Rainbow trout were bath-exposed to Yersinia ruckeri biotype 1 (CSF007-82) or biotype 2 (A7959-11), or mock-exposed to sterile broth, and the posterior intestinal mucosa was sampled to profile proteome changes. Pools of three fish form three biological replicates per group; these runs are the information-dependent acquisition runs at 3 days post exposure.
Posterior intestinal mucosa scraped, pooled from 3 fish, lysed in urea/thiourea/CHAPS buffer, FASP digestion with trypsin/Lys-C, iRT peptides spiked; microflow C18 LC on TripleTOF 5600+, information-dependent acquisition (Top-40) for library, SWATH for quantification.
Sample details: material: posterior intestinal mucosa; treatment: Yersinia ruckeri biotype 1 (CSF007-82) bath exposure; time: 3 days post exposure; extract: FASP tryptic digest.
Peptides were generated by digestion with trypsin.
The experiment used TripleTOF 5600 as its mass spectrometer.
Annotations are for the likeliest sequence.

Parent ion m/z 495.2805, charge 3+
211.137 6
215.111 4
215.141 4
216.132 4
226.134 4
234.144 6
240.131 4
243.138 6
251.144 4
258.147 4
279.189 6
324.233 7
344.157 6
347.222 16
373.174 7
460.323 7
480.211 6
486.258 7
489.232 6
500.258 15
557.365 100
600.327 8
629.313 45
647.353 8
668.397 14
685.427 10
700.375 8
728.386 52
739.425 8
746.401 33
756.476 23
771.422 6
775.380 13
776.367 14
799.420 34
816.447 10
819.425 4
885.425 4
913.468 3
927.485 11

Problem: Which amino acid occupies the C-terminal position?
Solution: K = lysine.

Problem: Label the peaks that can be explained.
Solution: {"234.144": "y2 +SK", "557.365": "y5 +PII", "279.189": "y5++", "685.427": "y6 +Q", "756.476": "y7 +A", "258.147": "b2 +KE", "629.313": "b5 +LEE", "728.386": "b6 +V", "799.420": "b7 +A", "927.485": "b8 +Q", "216.132": "y2-H2O", "668.397": "y6-NH3", "739.425": "y7-NH3", "240.131": "b2-H2O"}

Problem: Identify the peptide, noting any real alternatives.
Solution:
1. KELEEVAQPIISK | almost certain, 99%